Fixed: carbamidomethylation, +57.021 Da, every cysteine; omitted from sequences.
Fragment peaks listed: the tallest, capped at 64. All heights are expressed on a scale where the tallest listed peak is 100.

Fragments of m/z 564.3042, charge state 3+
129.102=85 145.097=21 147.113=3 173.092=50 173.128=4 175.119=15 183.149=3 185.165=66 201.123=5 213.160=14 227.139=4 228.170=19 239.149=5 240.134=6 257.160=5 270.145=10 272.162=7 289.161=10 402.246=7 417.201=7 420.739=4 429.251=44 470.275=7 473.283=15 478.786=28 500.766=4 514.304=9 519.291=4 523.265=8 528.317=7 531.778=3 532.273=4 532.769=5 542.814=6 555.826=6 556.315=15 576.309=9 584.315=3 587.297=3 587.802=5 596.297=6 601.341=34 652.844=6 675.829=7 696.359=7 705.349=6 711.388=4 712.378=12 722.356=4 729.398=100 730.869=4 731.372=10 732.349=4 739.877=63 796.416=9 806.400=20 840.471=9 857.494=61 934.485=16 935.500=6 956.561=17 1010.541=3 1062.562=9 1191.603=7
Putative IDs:
#1 VISSIEQKTEGSERK	secure
Calculated mass: 1689.8897 Da | Precursor error: +0.6 ppm | Share of listed intensity explained: 38% | Measured neutral mass: 1689.891 Da
Annotated peaks: 147.113 y1 | 519.291 y4 | 576.309 y5 | 705.349 y6 | 806.400 y7 | 934.485 y8 | 1062.562 y9 | 531.778 y9^2 | 1191.603 y10 | 596.297 y10^2 | 652.844 y11^2 | 696.359 y12^2 | 739.877 y13^2 | 796.416 y14^2 | 213.160 b2 | 129.102 y1-18 | 523.265 y9-17^2 | 587.297 y10-18^2 | 730.869 y13-18^2 | 731.372 y13-17^2 | 185.165 a2 | 417.201 int SSIE

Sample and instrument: Digestion of the proteins employed trypsin. Acquired on Q Exactive HF.